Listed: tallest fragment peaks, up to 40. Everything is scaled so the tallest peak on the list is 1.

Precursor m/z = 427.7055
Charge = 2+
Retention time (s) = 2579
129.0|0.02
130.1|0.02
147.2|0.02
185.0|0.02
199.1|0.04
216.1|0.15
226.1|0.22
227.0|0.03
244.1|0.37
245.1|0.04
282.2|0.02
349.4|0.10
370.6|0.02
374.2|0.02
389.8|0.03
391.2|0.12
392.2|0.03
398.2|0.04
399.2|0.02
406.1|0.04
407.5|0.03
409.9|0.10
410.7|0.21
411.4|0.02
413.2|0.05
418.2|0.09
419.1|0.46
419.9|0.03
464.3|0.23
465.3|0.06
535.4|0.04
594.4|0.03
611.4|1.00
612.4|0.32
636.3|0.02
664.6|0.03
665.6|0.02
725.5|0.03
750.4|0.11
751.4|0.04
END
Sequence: NEFGYPK [0.99]
Mods: none
Monoisotopic mass: 853.3970 Da
Mass error: -0.7 ppm
Explained intensity: 70%
Cleavages seen: 3 of 6
Protein match: Rv2525c-like glycoside hydrolase-like domain-containing protein (HNR31_000955, A0A7V9Z5A9)
Residues: 24-30
Organism: Thermaerobacillus caldiproteolyticus
Measured neutral mass: 853.396 Da
Residues the ladder does not order: N1-E2, G4-P6
Interpreted peaks:
- 147.2: y(1)
- 216.1: a(2)
- 226.1: b(2)-H2O
- 244.1: b(2) or y(2)
- 374.2: b(3)-NH3
- 391.2: b(3)
- 392.2: b(3) iso1
- 419.1: parent-H2O^2
- 464.3: y(4)
- 465.3: y(4) iso1
- 611.4: y(5)
- 612.4: y(5) iso1

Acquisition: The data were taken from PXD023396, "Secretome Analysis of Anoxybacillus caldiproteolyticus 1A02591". Organism(s): Thermaerobacillus caldiproteolyticus. The sample: strain: 1A02591; material: culture supernatant (secretome); medium: casein medium (0.3% casein, 0.2% yeast extract, artificial seawater, pH 7.5); time: 12 h growth at 55°C; extract: TCA/acetone precipitated proteins, trypsin digest; genome: JAEILW000000000. Protein digestion was performed with trypsin. Which instrument and fragmentation? LTQ Orbitrap Elite and CID. MS2 resolution: low (0.5 m/z tolerance).